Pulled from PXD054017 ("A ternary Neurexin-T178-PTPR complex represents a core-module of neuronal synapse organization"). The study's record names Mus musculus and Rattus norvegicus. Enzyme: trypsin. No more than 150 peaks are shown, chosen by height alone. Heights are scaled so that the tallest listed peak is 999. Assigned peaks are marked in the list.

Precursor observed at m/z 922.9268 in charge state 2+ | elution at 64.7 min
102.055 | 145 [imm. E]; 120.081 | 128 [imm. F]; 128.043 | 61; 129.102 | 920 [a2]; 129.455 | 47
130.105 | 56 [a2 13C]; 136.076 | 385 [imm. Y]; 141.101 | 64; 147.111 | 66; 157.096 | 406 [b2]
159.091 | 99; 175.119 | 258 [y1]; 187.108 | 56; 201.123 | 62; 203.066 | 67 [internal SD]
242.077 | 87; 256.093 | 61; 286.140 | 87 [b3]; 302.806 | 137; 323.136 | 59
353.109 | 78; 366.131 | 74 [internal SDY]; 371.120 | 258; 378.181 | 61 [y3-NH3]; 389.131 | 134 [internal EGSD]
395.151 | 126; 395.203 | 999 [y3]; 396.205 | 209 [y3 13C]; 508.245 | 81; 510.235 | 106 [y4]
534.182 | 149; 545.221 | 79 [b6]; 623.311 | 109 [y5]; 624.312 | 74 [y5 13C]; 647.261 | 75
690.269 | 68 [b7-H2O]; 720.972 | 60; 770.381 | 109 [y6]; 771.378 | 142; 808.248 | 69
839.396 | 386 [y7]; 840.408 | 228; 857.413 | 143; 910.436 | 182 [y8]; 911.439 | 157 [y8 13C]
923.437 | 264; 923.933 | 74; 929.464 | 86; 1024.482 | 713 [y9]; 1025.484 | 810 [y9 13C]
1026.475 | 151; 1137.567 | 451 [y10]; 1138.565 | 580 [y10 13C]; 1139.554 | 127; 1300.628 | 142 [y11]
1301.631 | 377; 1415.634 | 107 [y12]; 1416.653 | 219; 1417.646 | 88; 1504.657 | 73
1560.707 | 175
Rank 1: GVEGSDYINAS[-18.0106]FIDGYR
ID confidence: 45%
Alternatives: GVEGSDYINAS[-18.0106]FLDGYR (confidence 45%)